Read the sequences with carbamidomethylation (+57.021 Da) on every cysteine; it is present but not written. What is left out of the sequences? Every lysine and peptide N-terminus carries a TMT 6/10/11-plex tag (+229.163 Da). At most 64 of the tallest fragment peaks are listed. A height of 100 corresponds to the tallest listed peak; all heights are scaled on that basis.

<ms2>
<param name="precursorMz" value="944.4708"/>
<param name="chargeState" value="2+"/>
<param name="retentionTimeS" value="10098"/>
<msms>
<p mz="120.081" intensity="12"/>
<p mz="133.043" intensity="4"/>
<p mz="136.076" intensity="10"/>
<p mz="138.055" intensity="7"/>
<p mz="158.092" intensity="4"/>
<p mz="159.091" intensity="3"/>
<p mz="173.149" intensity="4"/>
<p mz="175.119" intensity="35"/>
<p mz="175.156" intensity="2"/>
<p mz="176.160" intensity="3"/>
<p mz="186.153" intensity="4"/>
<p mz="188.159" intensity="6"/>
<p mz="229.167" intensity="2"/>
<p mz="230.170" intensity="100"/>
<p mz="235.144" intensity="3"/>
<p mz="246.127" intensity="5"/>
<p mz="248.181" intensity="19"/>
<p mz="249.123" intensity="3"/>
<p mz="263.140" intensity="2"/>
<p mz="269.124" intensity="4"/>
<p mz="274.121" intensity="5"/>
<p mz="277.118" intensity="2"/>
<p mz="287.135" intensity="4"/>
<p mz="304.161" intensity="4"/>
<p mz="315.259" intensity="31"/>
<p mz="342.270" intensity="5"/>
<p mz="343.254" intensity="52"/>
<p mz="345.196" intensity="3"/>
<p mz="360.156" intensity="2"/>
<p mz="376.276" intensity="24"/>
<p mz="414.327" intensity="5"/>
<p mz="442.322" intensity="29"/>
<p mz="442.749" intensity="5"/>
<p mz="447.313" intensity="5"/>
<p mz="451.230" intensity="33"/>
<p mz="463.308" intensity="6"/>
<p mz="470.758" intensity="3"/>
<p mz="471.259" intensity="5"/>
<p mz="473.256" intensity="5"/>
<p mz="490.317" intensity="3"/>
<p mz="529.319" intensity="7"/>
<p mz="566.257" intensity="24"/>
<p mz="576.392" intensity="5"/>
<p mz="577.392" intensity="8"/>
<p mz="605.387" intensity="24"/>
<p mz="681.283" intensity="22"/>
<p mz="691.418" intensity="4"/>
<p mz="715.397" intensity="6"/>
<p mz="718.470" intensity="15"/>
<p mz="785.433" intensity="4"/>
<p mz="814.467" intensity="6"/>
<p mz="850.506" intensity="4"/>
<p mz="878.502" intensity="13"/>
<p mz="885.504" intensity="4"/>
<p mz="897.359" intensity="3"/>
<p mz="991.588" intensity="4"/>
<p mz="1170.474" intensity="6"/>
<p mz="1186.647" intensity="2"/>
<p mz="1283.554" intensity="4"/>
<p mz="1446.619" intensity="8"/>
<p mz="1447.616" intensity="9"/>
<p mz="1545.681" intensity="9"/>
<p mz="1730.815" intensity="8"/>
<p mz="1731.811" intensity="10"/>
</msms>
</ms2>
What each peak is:
175.119	y1 +R
304.161	y2 +E
451.230	y3 +F
566.257	y4 +D
681.283	y5 +D
897.359	y7 +TD
1170.474	y9 +CI
1283.554	y10 +L
1446.619	y11 +Y
1545.681	y12 +V
343.254	b1 +I
442.322	b2 +V
605.387	b3 +Y
718.470	b4 +L
878.502	b5 +C
991.588	b6 +I
158.092	y1-NH3
287.135	y2-NH3
315.259	a1
414.327	a2
577.392	a3
850.506	a5
235.144	VY-CO internal
246.127	LC-CO internal
249.123	FE-CO internal
263.140	VY internal
274.121	LC internal
277.118	FE internal
120.081	F immonium
133.043	C(cam) immonium
136.076	Y immonium
230.170	whole tag
1447.616	y11 M+1
Suggested sequence: IVYLCITDDDFER
Certainty: 0.99
Mods: only the fixed ones
Formula: C81[13C]4H131N18[15N]O27S
Precursor mass error: -0.9 ppm
Backbone bonds with an ion: 11 of 12
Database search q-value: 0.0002
Protein match: Vesicle-associated membrane protein 7 (VAMP7, P51809)

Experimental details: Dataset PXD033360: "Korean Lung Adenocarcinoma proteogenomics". In terms of species, the sample is from Homo sapiens. The sample: material: lung tissue; clinical group: never-smoker lung adenocarcinoma without EGFR or ALK alteration; extract: tryptic peptides, high-pH reversed-phase fraction, global proteome; fraction: 21. The protein sample was treated with trypsin for digestion. The fragmentation method was HCD, and the measurements were made on Q Exactive.